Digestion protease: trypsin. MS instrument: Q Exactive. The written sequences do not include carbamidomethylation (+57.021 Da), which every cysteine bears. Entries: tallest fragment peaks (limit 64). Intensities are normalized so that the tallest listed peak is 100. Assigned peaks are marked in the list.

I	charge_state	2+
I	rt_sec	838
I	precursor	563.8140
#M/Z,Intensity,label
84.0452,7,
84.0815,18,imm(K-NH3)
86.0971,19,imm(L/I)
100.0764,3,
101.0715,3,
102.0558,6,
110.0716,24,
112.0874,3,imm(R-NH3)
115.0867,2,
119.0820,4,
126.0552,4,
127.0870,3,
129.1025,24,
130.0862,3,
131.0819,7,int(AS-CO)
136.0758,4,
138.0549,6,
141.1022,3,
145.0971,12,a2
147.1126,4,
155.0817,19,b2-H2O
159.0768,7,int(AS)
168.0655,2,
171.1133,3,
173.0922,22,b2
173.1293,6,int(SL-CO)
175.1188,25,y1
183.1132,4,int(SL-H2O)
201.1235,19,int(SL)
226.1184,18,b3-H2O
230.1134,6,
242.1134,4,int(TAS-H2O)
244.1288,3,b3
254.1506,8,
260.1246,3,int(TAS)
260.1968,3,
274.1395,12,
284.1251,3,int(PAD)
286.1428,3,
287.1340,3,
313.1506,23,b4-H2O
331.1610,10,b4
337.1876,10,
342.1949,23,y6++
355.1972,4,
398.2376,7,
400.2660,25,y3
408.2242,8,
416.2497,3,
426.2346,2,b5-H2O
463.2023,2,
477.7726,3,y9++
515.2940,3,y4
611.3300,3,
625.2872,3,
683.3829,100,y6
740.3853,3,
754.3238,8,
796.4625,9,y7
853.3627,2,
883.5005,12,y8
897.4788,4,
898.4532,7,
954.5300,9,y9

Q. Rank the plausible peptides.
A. ATASLPADKPR (firm)

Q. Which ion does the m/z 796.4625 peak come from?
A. Identity of m/z 796.4625: y7 - the last 7 residues (LPADKPR), charge 1+.